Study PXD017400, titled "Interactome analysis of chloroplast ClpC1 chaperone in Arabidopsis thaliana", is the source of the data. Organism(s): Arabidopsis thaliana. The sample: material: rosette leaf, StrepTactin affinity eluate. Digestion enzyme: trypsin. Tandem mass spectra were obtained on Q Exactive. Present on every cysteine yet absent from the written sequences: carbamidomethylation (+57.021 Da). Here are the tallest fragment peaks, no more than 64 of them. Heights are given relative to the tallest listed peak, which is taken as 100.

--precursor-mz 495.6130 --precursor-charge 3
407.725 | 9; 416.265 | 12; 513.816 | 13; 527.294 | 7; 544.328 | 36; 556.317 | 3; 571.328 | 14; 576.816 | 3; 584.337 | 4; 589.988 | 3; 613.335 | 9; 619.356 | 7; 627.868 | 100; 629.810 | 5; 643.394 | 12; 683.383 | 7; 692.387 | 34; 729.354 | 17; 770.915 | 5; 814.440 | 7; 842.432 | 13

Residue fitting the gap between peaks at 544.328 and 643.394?
Observed difference: 99.066. Matching residue: valine (V). Residue mass: 99.068.

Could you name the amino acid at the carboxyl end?
Arginine (R)

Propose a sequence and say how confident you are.
TELDRNLVQLQR
Posterior probability: 99%

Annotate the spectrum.
416.265: y3, 513.816: y8++, 527.294: y4-NH3, 544.328: y4, 571.328: y9++, 619.356: y10-NH3++, 627.868: y10++, 643.394: y5, 683.383: y11-H2O++, 692.387: y11++, 729.354: b6, 842.432: b7